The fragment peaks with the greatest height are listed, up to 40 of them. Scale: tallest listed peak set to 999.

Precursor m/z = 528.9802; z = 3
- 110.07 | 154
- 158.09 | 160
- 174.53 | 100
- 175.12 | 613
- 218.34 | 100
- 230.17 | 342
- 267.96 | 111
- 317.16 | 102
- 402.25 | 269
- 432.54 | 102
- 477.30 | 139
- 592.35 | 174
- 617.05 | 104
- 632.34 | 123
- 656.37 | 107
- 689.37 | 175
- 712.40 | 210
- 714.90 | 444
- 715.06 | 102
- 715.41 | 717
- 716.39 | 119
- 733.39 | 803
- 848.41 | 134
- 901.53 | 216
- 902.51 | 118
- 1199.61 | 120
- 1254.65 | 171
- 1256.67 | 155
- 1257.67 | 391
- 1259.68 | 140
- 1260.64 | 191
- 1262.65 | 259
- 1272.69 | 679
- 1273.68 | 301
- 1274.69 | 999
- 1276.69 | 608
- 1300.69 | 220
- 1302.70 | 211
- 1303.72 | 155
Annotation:
175.12 y1+
402.25 y3+
632.34 y5+
733.39 y6+
848.41 y7+
477.30 b3++
592.35 b5++
656.37 b6++
158.09 y1-NH3+
Best hit: (+304.21)-K(+304.21)DTTEQVR
Estimated probability: 0.99
Also possible: none found
Mods: a TMTpro tag on the N-terminus and a TMTpro tag on K1 | Elemental formula: C55[13C]14H119N15[15N]4O22 | Calculated mass: 1583.9128 Da | Precursor error: +3.8 ppm | Share of listed intensity explained: 24% | Bond coverage: 6 of 7 | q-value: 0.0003 | Species: Mus musculus

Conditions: This sample is of Mus musculus origin. Sample conditions: material: medial prefrontal cortex. The peptides result from digestion with trypsin. What were the spectra measured on? Orbitrap Fusion Lumos.